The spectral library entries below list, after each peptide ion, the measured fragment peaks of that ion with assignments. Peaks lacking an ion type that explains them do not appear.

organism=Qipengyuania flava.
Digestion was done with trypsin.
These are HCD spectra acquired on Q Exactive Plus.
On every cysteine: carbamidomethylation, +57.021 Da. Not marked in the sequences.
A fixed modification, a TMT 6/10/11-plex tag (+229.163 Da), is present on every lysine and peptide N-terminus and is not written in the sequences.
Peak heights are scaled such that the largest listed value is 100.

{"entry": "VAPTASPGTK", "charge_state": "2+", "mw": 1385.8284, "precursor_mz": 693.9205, "mz": [230.17,301.24,329.24,357.18,372.28,376.28,400.27,477.33,494.29,534.35,598.38,631.40,669.41,700.42,718.43,728.45,756.44,789.47,890.51,987.57,1011.56,1058.60], "intensity": [100,39,81,2,10,31,94,6,3,6,8,78,15,3,24,3,23,13,9,66,3,32], "assignment": ["intact tag","a1","b1","internal PTAS","a2","y1","b2","y2","y8++","y3","b4","y4","b5","y5-H2O","y5","a6","b6","y6","y7","y8","b9","y9"]}
Assignment confidence: near certain

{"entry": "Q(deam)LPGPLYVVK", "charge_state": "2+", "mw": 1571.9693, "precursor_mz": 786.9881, "mz": [136.08,230.17,331.22,359.21,376.27,444.30,472.30,475.34,574.41,737.48,999.56,1098.63,1101.71], "intensity": [17,100,11,34,49,10,32,16,9,15,11,9,24], "assignment": ["immonium Y","intact tag","a1","b1","y1","a2","b2","y2","y3","y4","b7","b8","y8"]}
Assignment confidence: near certain

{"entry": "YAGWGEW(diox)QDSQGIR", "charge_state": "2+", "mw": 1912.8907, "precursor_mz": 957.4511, "mz": [158.09,175.12,230.17,271.18,328.20,345.23,365.24,393.23,436.28,456.26,464.27,521.29,542.30,560.31,675.34,679.38,707.38,764.39,786.37,803.40,893.44,948.45,1021.46,1093.51,1111.50,1207.53,1354.58,1393.59,1450.65,1521.67], "intensity": [13,45,98,3,7,6,26,55,7,4,32,29,4,100,5,16,23,7,6,35,35,23,17,4,25,28,32,5,25,26], "assignment": ["y1-NH3","y1","intact tag","y2-NH3","y3-NH3","y3","a1","b1","a2","y4-NH3","b2","b3","y5-H2O","y5","y6","a4","b4","b5","y7-NH3","y7","b6","precursor-H2O++","y8","b7-H2O","b7","y10","b9","y11","y12","y13"]}
Assignment confidence: very likely